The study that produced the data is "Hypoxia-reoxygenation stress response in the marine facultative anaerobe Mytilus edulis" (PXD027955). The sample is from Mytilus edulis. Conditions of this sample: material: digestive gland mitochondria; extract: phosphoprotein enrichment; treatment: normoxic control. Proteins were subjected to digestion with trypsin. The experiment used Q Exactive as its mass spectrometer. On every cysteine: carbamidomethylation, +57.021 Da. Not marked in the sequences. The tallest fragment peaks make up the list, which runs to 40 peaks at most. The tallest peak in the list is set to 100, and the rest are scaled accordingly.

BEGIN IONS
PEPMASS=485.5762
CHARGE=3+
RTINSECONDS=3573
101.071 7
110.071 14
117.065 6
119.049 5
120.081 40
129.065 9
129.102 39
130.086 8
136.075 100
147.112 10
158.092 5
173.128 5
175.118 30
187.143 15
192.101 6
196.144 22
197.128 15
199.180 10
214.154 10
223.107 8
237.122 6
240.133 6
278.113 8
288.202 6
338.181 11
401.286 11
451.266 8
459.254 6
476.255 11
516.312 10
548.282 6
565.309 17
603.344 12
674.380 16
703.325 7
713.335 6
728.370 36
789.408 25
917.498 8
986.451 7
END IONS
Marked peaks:
y1 175.118
y2 288.202
y3 401.286
y4 516.312
y5 603.344
y6 674.380
y7 789.408
y8 917.498
y8++ 459.254
y1-NH3 158.092
a2 117.065
immonium Y 136.075
Potential peptides:
1) GSYTEKDASDLIR (0.99)
Modified residues: none; Elemental formula: C61H99N17O24; Calculated mass: 1453.7049 Da; Precursor mass error: +1.3 ppm; Explained intensity: 40%; Bond coverage: 8 of 12; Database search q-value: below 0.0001; Source protein: CAMK1 (MEDL_66573, A0A8S3VBA8); Location: 117-129; Species: Mytilus edulis; Observed mass: 1453.707 Da; Order not shown by the fragments: G1-E5